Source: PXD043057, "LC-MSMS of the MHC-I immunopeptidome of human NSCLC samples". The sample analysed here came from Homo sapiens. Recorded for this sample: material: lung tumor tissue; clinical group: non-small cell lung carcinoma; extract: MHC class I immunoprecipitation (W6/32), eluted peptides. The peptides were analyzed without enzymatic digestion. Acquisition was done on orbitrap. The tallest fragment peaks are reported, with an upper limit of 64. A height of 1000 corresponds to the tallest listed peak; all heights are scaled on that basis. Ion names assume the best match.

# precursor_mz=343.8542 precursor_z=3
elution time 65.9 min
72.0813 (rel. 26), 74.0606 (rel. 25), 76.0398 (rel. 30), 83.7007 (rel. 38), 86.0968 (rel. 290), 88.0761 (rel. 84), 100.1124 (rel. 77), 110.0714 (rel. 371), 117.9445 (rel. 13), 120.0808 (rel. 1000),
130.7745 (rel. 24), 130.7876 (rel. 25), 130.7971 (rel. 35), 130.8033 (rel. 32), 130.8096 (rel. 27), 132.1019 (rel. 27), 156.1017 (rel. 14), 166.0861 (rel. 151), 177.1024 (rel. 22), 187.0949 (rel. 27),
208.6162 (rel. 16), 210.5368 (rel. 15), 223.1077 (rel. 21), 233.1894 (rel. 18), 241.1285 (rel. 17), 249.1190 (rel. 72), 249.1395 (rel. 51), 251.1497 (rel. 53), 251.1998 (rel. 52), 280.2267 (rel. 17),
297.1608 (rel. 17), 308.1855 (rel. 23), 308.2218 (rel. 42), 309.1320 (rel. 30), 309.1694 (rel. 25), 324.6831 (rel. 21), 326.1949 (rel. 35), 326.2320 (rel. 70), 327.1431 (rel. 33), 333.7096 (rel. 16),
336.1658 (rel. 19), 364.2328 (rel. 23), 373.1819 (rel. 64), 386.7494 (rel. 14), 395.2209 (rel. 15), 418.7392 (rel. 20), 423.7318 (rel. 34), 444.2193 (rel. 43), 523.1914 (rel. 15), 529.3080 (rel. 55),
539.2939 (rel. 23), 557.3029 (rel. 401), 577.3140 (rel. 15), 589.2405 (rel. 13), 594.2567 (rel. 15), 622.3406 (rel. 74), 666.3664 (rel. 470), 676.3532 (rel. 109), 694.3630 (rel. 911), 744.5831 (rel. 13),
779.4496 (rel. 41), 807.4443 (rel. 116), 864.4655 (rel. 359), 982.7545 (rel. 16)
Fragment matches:
120.0808 → F immonium
694.3630 → b6
666.3664 → a6
557.3029 → b5
110.0714 → H immonium
864.4655 → b8
86.0968 → L/I immonium
166.0861 → y1
807.4443 → b7
676.3532 → b6-H2O
373.1819 → b3
529.3080 → a5
251.1497 → internal-LH
444.2193 → b4
779.4496 → a7
423.7318 → b8-H2O++
187.0949 → b3++
74.0606 → a1
364.2328 → internal-LHL
539.2939 → b5-H2O
223.1077 → y2
241.1285 → b2-NH3
395.2209 → b7-H2O++
Candidates:
1) TRDALHLGF - 0.99
Mods: none | Chemical formula: C46H72N14O13 | Theoretical neutral mass: 1028.5403 Da | Cleavages seen: 6 of 8 | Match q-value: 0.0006 | Protein: mRNA decay activator protein ZFP36L2 (ZFP36L2, P47974) | Protein positions: 238-246 | Organism: Homo sapiens | Precursor neutral mass: 1028.541 Da | Residues the ladder does not order: T1-D3